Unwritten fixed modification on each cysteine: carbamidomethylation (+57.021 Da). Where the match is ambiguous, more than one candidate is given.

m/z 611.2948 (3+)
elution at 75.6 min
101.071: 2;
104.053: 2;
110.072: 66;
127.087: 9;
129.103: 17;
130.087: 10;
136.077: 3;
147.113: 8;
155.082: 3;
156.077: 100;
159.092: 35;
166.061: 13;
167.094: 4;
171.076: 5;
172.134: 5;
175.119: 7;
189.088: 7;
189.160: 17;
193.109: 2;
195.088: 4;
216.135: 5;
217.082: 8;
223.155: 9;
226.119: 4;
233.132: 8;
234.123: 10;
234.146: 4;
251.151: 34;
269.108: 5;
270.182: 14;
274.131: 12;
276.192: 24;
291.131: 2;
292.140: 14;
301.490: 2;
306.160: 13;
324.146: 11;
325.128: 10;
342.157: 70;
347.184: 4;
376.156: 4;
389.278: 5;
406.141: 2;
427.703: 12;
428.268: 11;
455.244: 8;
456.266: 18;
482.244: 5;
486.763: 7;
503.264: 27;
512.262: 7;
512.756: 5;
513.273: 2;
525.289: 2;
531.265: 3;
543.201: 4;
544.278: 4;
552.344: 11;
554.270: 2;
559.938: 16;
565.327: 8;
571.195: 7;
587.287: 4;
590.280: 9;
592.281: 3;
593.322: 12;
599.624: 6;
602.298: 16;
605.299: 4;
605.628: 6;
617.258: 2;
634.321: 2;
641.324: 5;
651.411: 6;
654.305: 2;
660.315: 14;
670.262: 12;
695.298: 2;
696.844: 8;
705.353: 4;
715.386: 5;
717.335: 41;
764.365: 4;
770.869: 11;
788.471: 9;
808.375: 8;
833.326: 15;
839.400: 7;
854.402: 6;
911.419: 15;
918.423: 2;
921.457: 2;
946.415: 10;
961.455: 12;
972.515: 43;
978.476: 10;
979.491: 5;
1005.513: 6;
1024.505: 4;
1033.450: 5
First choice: GPHMQSGLLGHGPQEMR
Chance of being right: 99%
Other possibilities: none
Error: +0.4 ppm | Backbone bonds with an ion: 12 of 16 | Species: Gallus gallus | Precursor neutral mass: 1830.863 Da | Residues whose order the peaks leave open: G1-P2, S6-G7, P13-E15
What each peak is: {"imm. Q": 101.07, "imm. M": 104.05, "imm. H": 110.07, "a(2)+": 127.09, "b(2)+": 155.08, "y(1)+": 175.12, "b(3)-H2O+": 274.13, "b(3)+": 292.14, "y(2)+": 306.16, "y(7)++": 427.70, "y(9)++": 512.76, "y(15)+++": 559.94, "parent-H2O+++": 605.30, "parent-NH3+++": 605.63, "y(12)++": 641.32, "y(5)+": 660.32, "b(7)+": 695.30, "y(13)-NH3++": 696.84, "y(13)++": 705.35, "y(6)+": 717.34, "y(14)++": 770.87, "b(8)+": 808.38, "y(15)++": 839.40, "y(7)+": 854.40, "y(8)+": 911.42, "b(9)+": 921.46, "b(10)-NH3+": 961.46, "b(10)+": 978.48, "y(9)+": 1024.51}
Probably co-isolated: M[+15.9949]IDMLAANNGR/2 at m/z 611.29, with b(3)+ 376.16, y(5)+ 531.27, y(6)+ 602.30, y(7)+ 715.39

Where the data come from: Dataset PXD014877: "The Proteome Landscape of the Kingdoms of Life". The sample: organism: Gallus gallus; fraction: high-pH fraction 7. Digestion: trypsin. The spectra come from Q Exactive, and fragmentation was by HCD.